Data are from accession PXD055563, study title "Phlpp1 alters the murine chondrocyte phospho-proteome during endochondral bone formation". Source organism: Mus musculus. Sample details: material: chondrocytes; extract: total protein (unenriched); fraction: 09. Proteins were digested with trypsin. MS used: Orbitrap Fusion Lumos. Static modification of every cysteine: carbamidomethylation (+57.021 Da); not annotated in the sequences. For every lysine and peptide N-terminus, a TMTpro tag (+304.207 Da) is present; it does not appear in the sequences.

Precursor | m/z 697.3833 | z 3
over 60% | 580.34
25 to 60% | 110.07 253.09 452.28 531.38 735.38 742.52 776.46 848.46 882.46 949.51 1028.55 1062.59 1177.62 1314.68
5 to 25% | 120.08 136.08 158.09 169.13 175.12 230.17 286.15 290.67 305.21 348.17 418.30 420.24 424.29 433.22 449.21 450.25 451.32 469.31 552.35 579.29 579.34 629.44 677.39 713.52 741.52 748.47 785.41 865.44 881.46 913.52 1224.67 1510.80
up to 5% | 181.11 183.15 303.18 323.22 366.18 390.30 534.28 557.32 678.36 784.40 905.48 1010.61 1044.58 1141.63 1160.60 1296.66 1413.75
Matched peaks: 175.12 (y1) | 303.18 (y3) | 450.25 (y4) | 579.29 (y5) | 678.36 (y6) | 735.38 (y7) | 848.46 (y8) | 949.51 (y9) | 1062.59 (y10) | 1177.62 (y11) | 1314.68 (y12) | 1413.75 (y13) | 1510.80 (y14) | 452.28 (b1) | 580.34 (b2) | 677.39 (b3) | 776.46 (b4) | 913.52 (b5) | 1028.55 (b6) | 1141.63 (b7) | 158.09 (y1-NH3) | 286.15 (y3-NH3) | 433.22 (y4-NH3) | 1044.58 (y10-H2O) | 1160.60 (y11-NH3) | 1296.66 (y12-H2O) | 1224.67 (b8-H2O) | 424.29 (a1) | 552.35 (a2) | 748.47 (a4) | 253.09 (internal HD) | 366.18 (internal HDL) | 449.21 (internal PVHD) | 110.07 (Imm-H) | 120.08 (Imm-F) | 305.21 (tag ion)
Suggested sequence: FQPVHDLTIGVEFGAR (0.99)
Formula: C90[13C]7H149N23[15N]2O26; Monoisotopic mass: 2089.1281 Da; Observed mass: 2089.128 Da